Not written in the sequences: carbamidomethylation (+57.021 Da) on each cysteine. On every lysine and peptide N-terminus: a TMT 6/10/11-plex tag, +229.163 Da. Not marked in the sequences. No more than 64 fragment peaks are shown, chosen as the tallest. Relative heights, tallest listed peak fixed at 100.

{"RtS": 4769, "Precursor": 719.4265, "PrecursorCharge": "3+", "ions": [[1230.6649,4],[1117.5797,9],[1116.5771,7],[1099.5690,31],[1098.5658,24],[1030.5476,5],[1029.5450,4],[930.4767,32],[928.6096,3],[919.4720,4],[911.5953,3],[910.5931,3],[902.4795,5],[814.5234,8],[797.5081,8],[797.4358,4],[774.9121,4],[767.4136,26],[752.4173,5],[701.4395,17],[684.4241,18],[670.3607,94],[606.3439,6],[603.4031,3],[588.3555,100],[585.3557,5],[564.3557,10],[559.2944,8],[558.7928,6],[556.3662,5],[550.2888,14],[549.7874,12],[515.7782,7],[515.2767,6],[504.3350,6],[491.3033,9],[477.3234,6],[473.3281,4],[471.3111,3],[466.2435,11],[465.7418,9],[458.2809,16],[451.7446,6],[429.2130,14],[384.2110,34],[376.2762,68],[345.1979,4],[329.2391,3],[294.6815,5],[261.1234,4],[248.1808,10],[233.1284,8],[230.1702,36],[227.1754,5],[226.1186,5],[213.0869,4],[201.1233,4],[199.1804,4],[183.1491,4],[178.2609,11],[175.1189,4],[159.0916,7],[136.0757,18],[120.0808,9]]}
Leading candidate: DLPDPYVSLLLLPDK (99%)
Precursor error: +1.4 ppm
Matched intensity: 66%
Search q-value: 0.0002
Protein's organism: Cricetulus griseus
Observed mass: 2155.258 Da
Residues the ladder does not order: P3-D4
Peaks accounted for:
- y3, 588.36
- b4, 670.36
- y1, 376.28
- whole tag, 230.17
- b6, 930.48
- b8-18 M+1, 1099.57
- b5, 767.41
- b8-18, 1098.57
- imm(Y), 136.08
- y4, 701.44
- b2, 458.28
- b8 M+1, 1117.58
- y2, 491.30
- y5, 814.52
- internal-PY-28, 233.13
- b8, 1116.58
- a6, 902.48
- b7 M+1, 1030.55
- internal-LL, 227.18
- y3^2, 294.68
- internal-SL, 201.12
- b1, 345.20
- internal-LL-28, 199.18
- b7, 1029.55
- internal-PD, 213.09
- internal-PY, 261.12

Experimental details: Species sampled: Cricetulus griseus. Recorded for this sample: tmt channels: CHO-K1-IgG cells, CHL-YN-IgG cells, lung tissue (triplicates); fraction: 12. Digestion was done with trypsin. Recorded with HCD fragmentation (instrument: Orbitrap Fusion Lumos).